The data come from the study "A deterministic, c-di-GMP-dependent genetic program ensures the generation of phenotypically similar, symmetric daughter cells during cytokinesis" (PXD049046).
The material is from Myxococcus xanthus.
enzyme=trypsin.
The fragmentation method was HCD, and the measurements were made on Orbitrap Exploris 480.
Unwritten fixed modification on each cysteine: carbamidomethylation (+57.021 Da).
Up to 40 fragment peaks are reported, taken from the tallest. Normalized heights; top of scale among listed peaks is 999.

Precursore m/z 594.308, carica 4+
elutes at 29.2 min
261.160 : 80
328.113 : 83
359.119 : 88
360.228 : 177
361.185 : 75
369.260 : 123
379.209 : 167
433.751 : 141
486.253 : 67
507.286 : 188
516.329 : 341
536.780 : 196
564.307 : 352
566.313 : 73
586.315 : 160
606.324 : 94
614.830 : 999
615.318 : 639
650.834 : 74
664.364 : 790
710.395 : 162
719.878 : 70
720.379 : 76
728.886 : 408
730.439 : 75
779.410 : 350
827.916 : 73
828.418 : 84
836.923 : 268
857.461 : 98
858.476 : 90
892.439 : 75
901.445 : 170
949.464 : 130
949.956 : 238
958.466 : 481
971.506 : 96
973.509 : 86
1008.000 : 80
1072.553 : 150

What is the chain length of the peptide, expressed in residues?
20 amino acid residues.

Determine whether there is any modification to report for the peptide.
None to report.

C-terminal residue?
The residue is arginine (R).

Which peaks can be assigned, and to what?
433.751 (y7^2); 507.286 (y8^2); 564.307 (y9^2); 614.830 (y10^2); 664.364 (y11^2); 728.886 (y12^2); 779.410 (y13^2); 836.923 (y14^2); 901.445 (y15^2); 958.466 (y16^2); 1008.000 (y17^2); 360.228 (b3); 719.878 (y12-H2O^2); 720.379 (y12-NH3^2); 827.916 (y14-H2O^2); 892.439 (y15-H2O^2); 949.464 (y16-H2O^2); 949.956 (y16-NH3^2); 261.160 (internal-LF); 359.119 (internal-NED); 361.185 (internal-FVN); 369.260 (internal-LVR); 828.418 (y14-H2O^2 iso1)

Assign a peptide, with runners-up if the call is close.
VLFVNEDTEVTNFGEHLVRR (prob. 99%)